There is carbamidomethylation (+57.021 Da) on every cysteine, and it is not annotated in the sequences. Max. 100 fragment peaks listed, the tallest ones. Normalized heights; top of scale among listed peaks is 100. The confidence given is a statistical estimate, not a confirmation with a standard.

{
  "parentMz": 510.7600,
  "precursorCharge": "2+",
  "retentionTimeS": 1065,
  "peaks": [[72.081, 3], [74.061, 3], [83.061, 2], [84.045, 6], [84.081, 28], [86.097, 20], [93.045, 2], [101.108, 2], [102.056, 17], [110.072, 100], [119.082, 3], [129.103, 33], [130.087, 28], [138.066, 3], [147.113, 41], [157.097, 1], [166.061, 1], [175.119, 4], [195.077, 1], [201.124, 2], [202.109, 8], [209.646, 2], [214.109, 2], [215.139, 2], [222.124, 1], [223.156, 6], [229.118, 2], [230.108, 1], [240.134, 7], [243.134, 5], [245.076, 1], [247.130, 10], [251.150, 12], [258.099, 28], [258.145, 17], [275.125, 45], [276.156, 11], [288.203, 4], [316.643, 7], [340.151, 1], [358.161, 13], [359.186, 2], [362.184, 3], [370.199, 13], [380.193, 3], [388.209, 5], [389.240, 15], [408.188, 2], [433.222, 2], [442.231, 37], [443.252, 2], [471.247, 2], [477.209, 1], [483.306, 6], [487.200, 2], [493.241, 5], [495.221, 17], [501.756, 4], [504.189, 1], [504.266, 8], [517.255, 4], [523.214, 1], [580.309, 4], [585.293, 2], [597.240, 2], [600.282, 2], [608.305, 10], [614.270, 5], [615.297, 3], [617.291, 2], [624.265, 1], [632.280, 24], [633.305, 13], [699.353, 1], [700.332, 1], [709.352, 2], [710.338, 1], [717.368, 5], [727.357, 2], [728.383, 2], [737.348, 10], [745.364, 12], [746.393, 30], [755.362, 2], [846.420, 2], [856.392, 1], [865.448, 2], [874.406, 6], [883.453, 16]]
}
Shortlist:
1. HHLEDLEK 0.99
Mods: none; Molecular formula: C44H69N13O15; Theoretical neutral mass: 1019.5036 Da; Mass error: +1.8 ppm; Share of listed intensity explained: 82%; Cleavages seen: 7 of 7; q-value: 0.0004; Residues whose order the peaks leave open: none
Assigned peaks:
mz,ion
147.113,y1
276.156,y2
389.240,y3
504.266,y4
633.305,y5
746.393,y6
883.453,y7
442.231,y7^2
275.125,b2
388.209,b3
517.255,b4
632.280,b5
316.643,b5^2
745.364,b6
874.406,b7
129.103,y1-18
130.087,y1-17
258.145,y2-18
615.297,y5-18
728.383,y6-18
865.448,y7-18
433.222,y7-18^2
370.199,b3-18
614.270,b5-18
727.357,b6-18
856.392,b7-18
247.130,a2
717.368,a6
501.756,parent-18^2
201.124,internal DL-28
215.139,internal LE-28
223.156,internal HL-28
229.118,internal DL
243.134,internal LE
245.076,internal ED
251.150,internal HL
340.151,internal LED-18
358.161,internal LED
362.184,internal HLE-18
380.193,internal HLE
471.247,internal LEDL
495.221,internal HLED
84.045,imm E-18
84.081,imm K-17
86.097,imm L/I
101.108,imm K
102.056,imm E
110.072,imm H

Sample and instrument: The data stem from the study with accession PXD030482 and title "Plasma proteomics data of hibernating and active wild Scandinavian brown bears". The sample analysed here came from Ursus arctos arctos. The protease used was trypsin. These are HCD spectra acquired on Q Exactive HF.